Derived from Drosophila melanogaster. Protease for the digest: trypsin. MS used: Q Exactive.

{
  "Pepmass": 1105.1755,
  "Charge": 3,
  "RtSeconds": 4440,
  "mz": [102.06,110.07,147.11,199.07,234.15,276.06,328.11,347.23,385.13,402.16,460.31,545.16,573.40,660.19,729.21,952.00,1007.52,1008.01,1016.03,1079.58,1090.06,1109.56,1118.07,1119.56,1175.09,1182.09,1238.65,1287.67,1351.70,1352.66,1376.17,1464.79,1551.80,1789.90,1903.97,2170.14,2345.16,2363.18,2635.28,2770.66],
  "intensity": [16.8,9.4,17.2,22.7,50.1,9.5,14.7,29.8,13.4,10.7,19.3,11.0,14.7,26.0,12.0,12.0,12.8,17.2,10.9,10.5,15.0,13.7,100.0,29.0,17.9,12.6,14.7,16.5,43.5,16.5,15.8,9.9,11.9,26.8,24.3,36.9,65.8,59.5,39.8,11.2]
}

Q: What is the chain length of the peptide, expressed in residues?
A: The peptide is 32 residues long.

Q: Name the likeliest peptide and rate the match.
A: ESEGC(+57.02)DC(+57.02)LQGFQLTHSLGGGTGSGM(+15.99)GTLLISK
Match confidence: 99%

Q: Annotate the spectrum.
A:
- 147.11: y1
- 234.15: y2
- 347.23: y3
- 460.31: y4
- 573.40: y5
- 1079.58: y11
- 1351.70: y15
- 1464.79: y16
- 1551.80: y17
- 1789.90: y19
- 952.00: y20++
- 1016.03: y21++
- 1118.07: y23++
- 2363.18: y24
- 1182.09: y24++
- 1238.65: y25++
- 1376.17: y27++
- 1007.52: y21-NH3++
- 1109.56: y23-NH3++
- 2345.16: y24-H2O
- 199.07: b2-H2O
- 328.11: b3-H2O
- 385.13: b4-H2O
- 545.16: b5-H2O
- 660.19: b6-H2O
- 102.06: a1
- 276.06: int C(+57.02)D
- 110.07: imm H

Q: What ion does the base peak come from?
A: Ion: y23++. m/z: 1118.07. Corresponds to the last 23 residues (GFQLTHSLGGGTGSGMGTLLISK), charge 2+.

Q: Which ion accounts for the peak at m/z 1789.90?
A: For m/z 1789.90, the assignment is y19: the last 19 residues (THSLGGGTGSGMGTLLISK), charge 1+.

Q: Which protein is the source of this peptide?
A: Tubulin beta-2 chain (betaTub85D, P61857), residues 123 to 154.

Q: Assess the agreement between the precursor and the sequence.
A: The computed m/z is 1105.1760; the error is therefore -0.4 ppm.